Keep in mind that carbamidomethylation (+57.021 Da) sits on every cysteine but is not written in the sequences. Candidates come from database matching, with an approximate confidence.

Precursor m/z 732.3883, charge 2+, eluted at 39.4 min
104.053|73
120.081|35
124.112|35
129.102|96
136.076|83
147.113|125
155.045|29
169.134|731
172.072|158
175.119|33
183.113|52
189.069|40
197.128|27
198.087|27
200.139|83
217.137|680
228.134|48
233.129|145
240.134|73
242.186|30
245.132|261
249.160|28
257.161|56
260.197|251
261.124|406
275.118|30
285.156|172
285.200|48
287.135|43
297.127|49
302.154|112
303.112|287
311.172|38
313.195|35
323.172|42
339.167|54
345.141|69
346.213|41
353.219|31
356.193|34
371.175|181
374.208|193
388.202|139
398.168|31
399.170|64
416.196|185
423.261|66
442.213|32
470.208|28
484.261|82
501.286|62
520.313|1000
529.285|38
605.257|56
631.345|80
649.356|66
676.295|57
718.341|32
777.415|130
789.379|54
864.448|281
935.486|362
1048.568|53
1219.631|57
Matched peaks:
520.313: y4
217.137: a2
261.124: internal PY
935.486: y9
303.112: internal MGN
864.448: y8
245.132: b2
260.197: y2
374.208: internal PYI
416.196: b4
285.156: internal GNI
172.072: internal GN
233.129: internal PY-CO
388.202: a4
777.415: y7
147.113: y1
302.154: b3
129.102: y1-H2O
136.076: Imm-Y
200.139: internal NI-CO
631.345: y5-H2O
104.053: Imm-M
345.141: internal SGAE
423.261: y3
649.356: y5
399.170: b4-NH3
501.286: a5
1219.631: y12
1048.568: y10
228.134: internal NI
287.135: internal ASGA
189.069: internal MG
529.285: b5
356.193: internal GNIA
242.186: y2-H2O
Match: LMGNIASGAEPYIK
Conf.: high, 99%
Molecular formula: C65H106N16O20S | Matched intensity: 74% | Bond coverage: 11 of 13 | Protein: Dedicator of cytokinesis protein 10 (DOCK10, Q96BY6) | Residues: 515-528 | Organism: Homo sapiens | Neutral mass: 1462.762 Da

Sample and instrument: Source species: Homo sapiens. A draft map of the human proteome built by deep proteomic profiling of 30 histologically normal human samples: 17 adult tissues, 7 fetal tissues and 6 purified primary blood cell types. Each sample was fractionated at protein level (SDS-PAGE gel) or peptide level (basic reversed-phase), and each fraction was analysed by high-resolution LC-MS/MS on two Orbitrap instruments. Conditions of this sample: clinical group: histologically normal; time: adult; material: CD4+ T cells; extract: basic reversed-phase peptide fractionation; method: basic reversed-phase fractionation, LTQ Orbitrap Velos; fraction: 18. For these spectra the fragmentation method was HCD.